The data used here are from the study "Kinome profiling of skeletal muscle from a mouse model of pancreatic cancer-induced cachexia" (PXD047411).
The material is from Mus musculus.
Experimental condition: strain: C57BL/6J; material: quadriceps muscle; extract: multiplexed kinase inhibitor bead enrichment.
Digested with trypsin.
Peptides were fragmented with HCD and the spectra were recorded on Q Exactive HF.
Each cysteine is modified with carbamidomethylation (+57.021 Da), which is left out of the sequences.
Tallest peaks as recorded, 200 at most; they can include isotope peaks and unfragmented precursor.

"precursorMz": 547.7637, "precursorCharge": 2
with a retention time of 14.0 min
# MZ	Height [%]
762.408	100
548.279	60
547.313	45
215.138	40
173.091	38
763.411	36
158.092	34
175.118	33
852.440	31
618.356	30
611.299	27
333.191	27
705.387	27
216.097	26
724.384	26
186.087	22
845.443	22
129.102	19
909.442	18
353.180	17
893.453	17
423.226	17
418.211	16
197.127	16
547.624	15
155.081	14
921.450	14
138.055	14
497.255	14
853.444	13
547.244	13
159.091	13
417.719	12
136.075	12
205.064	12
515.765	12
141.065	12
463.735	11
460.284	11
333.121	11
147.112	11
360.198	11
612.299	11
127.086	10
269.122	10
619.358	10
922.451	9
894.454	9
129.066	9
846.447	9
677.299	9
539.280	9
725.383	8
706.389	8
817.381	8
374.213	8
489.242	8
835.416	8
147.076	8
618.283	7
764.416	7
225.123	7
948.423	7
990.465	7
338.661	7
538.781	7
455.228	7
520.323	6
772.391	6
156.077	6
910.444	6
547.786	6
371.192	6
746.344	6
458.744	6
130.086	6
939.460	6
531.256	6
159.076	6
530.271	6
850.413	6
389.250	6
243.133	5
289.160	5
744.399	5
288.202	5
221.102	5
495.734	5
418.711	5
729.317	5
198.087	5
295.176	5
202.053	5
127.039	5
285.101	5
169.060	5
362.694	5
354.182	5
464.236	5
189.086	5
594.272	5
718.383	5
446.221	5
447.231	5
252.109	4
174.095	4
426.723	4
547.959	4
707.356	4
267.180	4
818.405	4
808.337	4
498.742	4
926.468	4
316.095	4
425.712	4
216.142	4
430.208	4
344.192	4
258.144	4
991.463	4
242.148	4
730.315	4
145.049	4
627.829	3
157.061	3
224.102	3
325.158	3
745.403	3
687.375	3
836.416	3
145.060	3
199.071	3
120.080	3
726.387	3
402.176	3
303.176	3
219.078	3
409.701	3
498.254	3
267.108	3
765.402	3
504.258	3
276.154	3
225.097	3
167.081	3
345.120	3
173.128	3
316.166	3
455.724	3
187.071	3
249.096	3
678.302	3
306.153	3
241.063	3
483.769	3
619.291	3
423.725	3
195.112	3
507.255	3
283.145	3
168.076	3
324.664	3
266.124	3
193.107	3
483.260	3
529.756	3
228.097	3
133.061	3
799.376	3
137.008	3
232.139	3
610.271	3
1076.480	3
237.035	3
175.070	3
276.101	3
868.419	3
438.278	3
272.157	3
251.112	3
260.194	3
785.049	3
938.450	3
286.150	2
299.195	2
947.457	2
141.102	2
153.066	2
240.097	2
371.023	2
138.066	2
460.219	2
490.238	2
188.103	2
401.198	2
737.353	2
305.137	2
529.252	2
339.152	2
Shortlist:
- NAM[Oxidation]GSASATIR (confidence 0.99)
Modified residues: oxidation on M3 | Elemental formula: C42H75N15O17S | Theoretical neutral mass: 1093.5186 Da | Bond coverage: 8 of 10 | Species: Mus musculus | Neutral mass: 1093.513 Da
Labelled peaks: y8+ at 762.408, y8+ M+1 at 763.411, a2+ at 158.092, y1+ at 175.118, y6+ at 618.356, y7+ at 705.387, b2+ at 186.087, y9-CH4SO+ at 845.443, y9+ at 909.442, y9-CH4SO++ at 423.226, precursor-CH4SO++ at 515.765, y4+ at 460.284, b3+ at 333.121, b3-CH4SO+ at 269.122, y6+ M+1 at 619.358, y9-CH4SO+ M+1 at 846.447, y7+ M+1 at 706.389, y8+ M+2 at 764.416, y9++ at 455.228, y9+ M+1 at 910.444, y3+ at 389.250, y8-H2O+ at 744.399, y2+ at 288.202, b2-NH3+ at 169.060, y9-H2O++ at 446.221, b3-NH3+ at 316.095, y7-H2O++ at 344.192, y8-H2O+ M+1 at 745.403, y7-H2O+ at 687.375, y9-CH4SO++ M+1 at 423.725, b2-H2O+ at 168.076, internal AM[Oxidation]G at 276.101
Apparently also in the isolation window: QSVNHQMAQEDAQR, 3+, precursor 547.92. Ions: b2+ at 216.097, y2+ at 303.176, y3+ at 374.213, y4+ at 489.242, y5+ at 618.283, y6+ at 746.344, y7+ at 817.381, y8+ at 948.423, y9+ at 1076.480